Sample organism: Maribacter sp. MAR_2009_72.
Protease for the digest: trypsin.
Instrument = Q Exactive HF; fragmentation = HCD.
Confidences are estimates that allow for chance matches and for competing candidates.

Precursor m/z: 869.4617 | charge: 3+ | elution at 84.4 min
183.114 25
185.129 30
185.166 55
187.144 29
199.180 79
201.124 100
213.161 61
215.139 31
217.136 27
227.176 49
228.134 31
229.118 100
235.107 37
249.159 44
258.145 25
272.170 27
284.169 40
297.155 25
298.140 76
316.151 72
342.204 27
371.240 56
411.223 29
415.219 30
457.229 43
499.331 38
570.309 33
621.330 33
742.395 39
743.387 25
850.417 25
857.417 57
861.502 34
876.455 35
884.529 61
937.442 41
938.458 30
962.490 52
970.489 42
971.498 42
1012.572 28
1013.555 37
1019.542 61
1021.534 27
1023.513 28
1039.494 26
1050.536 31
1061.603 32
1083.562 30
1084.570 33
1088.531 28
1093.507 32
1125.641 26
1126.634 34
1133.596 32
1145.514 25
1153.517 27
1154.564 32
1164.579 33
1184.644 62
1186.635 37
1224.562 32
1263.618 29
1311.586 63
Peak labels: 371.240 is y3 +PVR, 884.529 is y8, 1012.572 is y9 +Q, 1125.641 is y10 +I, 1093.507 is b11, 235.107 is a2
Best match: DFGGALSPYNAFQIIQGLETLPVR
Confidence: toss-up
Measured neutral mass: 2605.363 Da